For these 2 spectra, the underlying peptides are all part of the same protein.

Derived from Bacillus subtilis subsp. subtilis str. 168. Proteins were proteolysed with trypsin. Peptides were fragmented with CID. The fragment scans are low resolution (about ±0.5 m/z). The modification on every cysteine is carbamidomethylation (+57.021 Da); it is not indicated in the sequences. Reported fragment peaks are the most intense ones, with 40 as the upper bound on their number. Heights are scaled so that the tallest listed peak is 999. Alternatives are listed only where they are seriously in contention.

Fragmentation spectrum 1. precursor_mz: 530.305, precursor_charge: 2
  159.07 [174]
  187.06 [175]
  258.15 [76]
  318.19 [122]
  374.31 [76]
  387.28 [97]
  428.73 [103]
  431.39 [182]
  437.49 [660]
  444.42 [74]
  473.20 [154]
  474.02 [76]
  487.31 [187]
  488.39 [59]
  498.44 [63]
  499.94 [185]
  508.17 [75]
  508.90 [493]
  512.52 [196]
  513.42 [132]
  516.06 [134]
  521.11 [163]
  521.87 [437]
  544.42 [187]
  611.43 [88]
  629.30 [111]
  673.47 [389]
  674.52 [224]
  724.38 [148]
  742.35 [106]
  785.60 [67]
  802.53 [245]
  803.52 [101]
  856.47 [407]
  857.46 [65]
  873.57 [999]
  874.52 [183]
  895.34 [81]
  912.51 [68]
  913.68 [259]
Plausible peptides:
  SVAEEIIK[Carbamyl]K - 90%
Assignments: [(873.57, "y7"), (437.49, "y7++"), (856.47, "y7-NH3"), (673.47, "y5"), (913.68, "b8"), (802.53, "y6"), (674.52, "y5 iso1"), (544.42, "y4"), (874.52, "y7 iso1"), (431.39, "y3"), (187.06, "b2"), (159.07, "a2"), (724.38, "b7-H2O"), (516.06, "b5"), (318.19, "y2"), (629.30, "b6"), (742.35, "b7"), (803.52, "y6 iso1"), (387.28, "b4"), (611.43, "b6-H2O"), (258.15, "b3"), (785.60, "y6-NH3"), (857.46, "y7-NH3 iso1"), (498.44, "b5-H2O")]

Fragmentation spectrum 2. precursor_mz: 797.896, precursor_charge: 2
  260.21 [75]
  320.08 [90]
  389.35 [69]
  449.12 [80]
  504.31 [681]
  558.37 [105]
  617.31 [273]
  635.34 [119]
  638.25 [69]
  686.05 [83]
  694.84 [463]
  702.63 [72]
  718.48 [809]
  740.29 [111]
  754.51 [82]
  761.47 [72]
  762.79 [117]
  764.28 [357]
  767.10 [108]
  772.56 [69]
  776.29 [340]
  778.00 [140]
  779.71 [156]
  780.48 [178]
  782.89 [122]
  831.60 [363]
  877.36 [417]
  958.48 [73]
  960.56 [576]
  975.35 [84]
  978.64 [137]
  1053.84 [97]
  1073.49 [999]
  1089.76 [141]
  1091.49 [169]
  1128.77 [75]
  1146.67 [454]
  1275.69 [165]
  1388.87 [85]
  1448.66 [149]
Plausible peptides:
  [Carbamyl]-YLEGEEITIDELK - 90%
Assignments: [(1073.49, "b9-H2O"), (718.48, "y6"), (504.31, "y4"), (960.56, "y8"), (694.84, "y12++"), (1146.67, "y10"), (877.36, "b7"), (831.60, "y7"), (764.28, "b6"), (617.31, "y5 or b5-H2O"), (1091.49, "b9"), (1275.69, "y11"), (1448.66, "b12"), (1089.76, "y9"), (978.64, "b8"), (635.34, "b5"), (320.08, "b2"), (1388.87, "y12"), (686.05, "y12-H2O++"), (449.12, "b3"), (1128.77, "y10-H2O"), (260.21, "y2"), (638.25, "y11++"), (389.35, "y3")]

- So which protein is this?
  Elongation factor G (fusA, P80868).

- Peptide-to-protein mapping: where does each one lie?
  YLEGEEITIDELK (229-241), SVAEEIIKK (680-688).

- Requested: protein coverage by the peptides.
  Covered residues: 22/692 (3%).